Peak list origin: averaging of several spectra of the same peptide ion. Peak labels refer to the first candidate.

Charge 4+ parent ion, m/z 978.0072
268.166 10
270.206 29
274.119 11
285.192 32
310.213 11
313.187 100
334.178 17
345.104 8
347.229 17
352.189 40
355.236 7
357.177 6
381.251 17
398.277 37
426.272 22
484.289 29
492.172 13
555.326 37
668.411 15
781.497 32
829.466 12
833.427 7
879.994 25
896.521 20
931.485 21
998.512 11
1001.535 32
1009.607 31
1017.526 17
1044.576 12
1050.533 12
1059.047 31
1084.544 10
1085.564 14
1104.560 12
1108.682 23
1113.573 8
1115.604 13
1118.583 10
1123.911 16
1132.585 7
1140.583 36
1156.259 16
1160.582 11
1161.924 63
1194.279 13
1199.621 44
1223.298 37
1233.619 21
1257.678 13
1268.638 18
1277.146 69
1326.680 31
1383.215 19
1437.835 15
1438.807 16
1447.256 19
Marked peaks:
347.23,y3 +ISK
484.29,y4 +H
555.33,y5 +A
668.41,y6 +I
781.50,y7 +L
896.52,y8 +D
1009.61,y9 +L
1108.68,y10 +V
1437.84,y13 +SNK
829.47,y15^2+ +GY
879.99,y16^2+ +T
1001.54,y18^2+ +NE
1059.05,y19^2+ +D
1140.58,y20^2+ +Y
1233.62,y21^2+ +W
1277.15,y22^2+ +S
1326.68,y23^2+ +V
1383.22,y24^2+ +L
1447.26,y25^2+ +K
1085.56,y28^3+ +N(deam)FV
1123.91,y29^3+ +D
1161.92,y30^3+ +N
1199.62,y31^3+ +L
1223.30,y32^3+ +A
313.19,b4
426.27,b5 +L
1257.68,b12
1050.53,y19-NH3^2+
1268.64,y22-NH3^2+
285.19,a4
398.28,a5
274.12,internal-SW
345.10,internal-NDN(deam)
355.24,internal-GIAL
492.17,internal-NDN(deam)F
Best hit: AGIALNDN(deam)FVKLVSWYDNETGYSNKVLDLIAHISK (tentative, 50%); else AGIALN(deam)DNFVKLVSWYDNETGYSNKVLDLIAHISK (tentative, 50%)
Protein: Glyceraldehyde-3-phosphate dehydrogenase A (gapA, P0A9B2); Taxon: Escherichia coli

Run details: The material is from Escherichia coli. Spectra were acquired by HCD fragmentation.